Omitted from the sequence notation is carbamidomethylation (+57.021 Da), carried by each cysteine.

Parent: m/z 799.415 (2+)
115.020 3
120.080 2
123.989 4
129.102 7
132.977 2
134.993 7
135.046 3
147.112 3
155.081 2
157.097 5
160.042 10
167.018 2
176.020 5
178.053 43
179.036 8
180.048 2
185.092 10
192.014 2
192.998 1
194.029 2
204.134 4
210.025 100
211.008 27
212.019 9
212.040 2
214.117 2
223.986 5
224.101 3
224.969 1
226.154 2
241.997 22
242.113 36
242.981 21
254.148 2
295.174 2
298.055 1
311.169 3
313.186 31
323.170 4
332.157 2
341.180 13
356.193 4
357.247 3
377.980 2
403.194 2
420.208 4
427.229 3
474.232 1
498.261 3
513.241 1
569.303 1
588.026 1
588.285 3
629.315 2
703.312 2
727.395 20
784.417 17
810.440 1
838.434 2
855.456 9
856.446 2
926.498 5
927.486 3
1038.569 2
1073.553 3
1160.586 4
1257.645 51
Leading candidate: SPGVPSFAAGPPISEGK
Conf.: 99%
PTMs: none; Formula: C72H112N18O23; Explained intensity: 43%; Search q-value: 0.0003; Protein match: Corneodesmosin (CDSN, Q15517); Location: 333-349; Precursor neutral mass: 1596.815 Da; Cleavage: one end was not made by the enzyme; Stretches of unproven order: S1-P2, P11-I13, S14-E15
Peaks accounted for:
120.080	imm(F)
129.102	y1-H2O
147.112	y1
157.097	a2
185.092	b2
204.134	y2
214.117	a3
224.101	b3-H2O
242.113	b3
254.148	int PGV
313.186	a4
323.170	b4-H2O
332.157	int PSF
341.180	b4
403.194	int PSFA
420.208	y4
474.232	int PSFAA
727.395	y7
784.417	y8
838.434	y9-NH3
855.456	y9
926.498	y10
1073.553	y11
1160.586	y12
1257.645	y13

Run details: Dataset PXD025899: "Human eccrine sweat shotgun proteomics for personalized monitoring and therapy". Sample organism: Homo sapiens. Peptides were generated by digestion with trypsin. The mass spectrometer used for acquisition was Q Exactive Plus. Charge deconvolution was applied to those fragments whose charge was readable.